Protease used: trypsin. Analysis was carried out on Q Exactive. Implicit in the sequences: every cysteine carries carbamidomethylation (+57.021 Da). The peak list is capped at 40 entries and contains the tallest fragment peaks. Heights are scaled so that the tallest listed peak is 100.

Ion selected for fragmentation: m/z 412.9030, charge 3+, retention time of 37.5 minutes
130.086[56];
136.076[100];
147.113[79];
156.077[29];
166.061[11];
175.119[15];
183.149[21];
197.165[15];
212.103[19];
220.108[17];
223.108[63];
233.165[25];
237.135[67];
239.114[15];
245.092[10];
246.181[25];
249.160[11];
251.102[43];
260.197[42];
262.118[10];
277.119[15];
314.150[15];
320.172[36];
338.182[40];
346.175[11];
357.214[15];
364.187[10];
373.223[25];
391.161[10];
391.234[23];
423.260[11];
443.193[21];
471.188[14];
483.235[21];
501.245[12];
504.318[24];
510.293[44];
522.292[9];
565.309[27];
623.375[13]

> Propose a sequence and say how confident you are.
1. VHTYIISYLK: 0.99

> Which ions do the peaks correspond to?
- y1, 147.113
- y2, 260.197
- y3, 423.260
- y4, 510.293
- y5, 623.375
- b2, 237.135
- b3, 338.182
- b4, 501.245
- y1-NH3, 130.086
- b3-H2O, 320.172
- b4-H2O, 483.235
- internal-SY-CO, 223.108
- internal-HT, 239.114
- internal-SY, 251.102
- internal-ISY-H2O, 346.175
- internal-ISY, 364.187
- imm Y, 136.076

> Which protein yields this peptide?
EH domain containing 2 (EHD2, A0A9L0RQ67), residues 306 to 315.

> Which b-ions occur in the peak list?
b2, b3 and b4.

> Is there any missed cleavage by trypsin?
Count: 0.